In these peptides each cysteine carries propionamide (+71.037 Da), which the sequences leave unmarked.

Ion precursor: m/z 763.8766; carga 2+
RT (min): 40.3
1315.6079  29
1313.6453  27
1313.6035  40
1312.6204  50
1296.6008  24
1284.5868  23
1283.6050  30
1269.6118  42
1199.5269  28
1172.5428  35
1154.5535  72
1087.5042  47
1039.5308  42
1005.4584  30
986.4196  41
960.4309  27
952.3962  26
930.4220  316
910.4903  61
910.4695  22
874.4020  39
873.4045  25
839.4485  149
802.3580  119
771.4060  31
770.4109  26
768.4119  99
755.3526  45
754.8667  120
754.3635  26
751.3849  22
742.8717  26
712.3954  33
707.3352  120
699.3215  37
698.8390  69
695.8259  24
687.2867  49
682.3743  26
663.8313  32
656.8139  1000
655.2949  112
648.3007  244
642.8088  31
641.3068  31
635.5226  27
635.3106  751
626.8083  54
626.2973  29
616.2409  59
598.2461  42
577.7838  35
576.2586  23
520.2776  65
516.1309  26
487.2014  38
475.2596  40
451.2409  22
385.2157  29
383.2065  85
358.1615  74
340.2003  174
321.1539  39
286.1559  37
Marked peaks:
656.8139 → y12++
930.4220 → y8+
648.3007 → y12-NH3++
754.8667 → p-H2O++
707.3352 → y13++
802.3580 → y6+
655.2949 → y5+
383.2065 → int. PGAR(cit)
1312.6204 → y12+
1087.5042 → y9+
873.4045 → y7+
Best hit: ITPGAR(cit)GAFSEEYK (highly likely)
Molecular formula: C68H103N17O23
Calculated monoisotopic mass: 1525.7413 Da
Precursor mass error: -1.7 ppm
Cleavages seen: 7 of 13
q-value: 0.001
Protein match: 2',3'-cyclic-nucleotide 3'-phosphodiesterase (CNP, P09543)
Protein positions: 88-101
Observed mass: 1525.739 Da
Order not shown by the fragments: P3-A5, S10-K14

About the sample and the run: Sample species: Homo sapiens. Proteolytic enzyme: trypsin. Source instrument: timsTOF Pro.